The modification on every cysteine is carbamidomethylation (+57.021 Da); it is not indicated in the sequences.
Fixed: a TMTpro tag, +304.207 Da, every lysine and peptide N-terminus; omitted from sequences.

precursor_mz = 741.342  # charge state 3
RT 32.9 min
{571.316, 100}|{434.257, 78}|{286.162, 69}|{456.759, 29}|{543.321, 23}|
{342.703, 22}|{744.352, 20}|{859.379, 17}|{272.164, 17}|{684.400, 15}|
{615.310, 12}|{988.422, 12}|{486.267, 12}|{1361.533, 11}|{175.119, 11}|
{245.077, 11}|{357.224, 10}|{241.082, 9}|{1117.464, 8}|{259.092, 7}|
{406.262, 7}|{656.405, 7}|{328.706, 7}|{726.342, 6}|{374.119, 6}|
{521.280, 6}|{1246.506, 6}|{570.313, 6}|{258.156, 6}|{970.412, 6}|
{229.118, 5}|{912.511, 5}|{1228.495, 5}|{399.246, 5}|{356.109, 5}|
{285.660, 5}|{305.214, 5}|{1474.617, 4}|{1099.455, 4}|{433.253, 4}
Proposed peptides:
1. EHLLDEEEDEEEVM[+15.9949]R: very strong
Modified residues: oxidation on M14
Chemical formula: C85[13C]7H145N21[15N]2O38S
Theoretical neutral mass: 2221.0017 Da
Share of listed intensity explained: 90%
Protein match: WD repeat-containing protein 7 (Wdr7, Q9ERH3)
Protein's organism: Rattus norvegicus
Neutral mass: 2221.004 Da
What each peak is: y1 at 175.119, b1 at 434.257, b2 at 571.316, b2^2 at 286.162, b3 at 684.400, b3^2 at 342.703, b4^2 at 399.246, b5 at 912.511, b5^2 at 456.759, b6^2 at 521.280, y2-CH4SO at 258.156, y3-CH4SO at 357.224, y4-CH4SO at 486.267, y5-CH4SO at 615.310, y6-CH4SO at 744.352, y7-CH4SO at 859.379, y8-CH4SO at 988.422, y9-CH4SO at 1117.464, y10-CH4SO at 1246.506, y11-CH4SO at 1361.533, y12-CH4SO at 1474.617, a1 at 406.262, a2 at 543.321, a3 at 656.405, internal-LD at 229.118, internal-EE-H2O at 241.082, internal-DE at 245.077, internal-EE at 259.092, internal-DEE-H2O at 356.109, internal-DEE at 374.119, tag ion at 305.214

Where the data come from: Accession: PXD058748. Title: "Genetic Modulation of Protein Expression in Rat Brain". The sample was taken from Rattus norvegicus. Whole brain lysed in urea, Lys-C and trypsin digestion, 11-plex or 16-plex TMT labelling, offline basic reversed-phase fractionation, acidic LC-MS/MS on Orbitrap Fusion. Sample details: material: whole brain. Proteins were cut into peptides with trypsin. Setup: Orbitrap Fusion, HCD.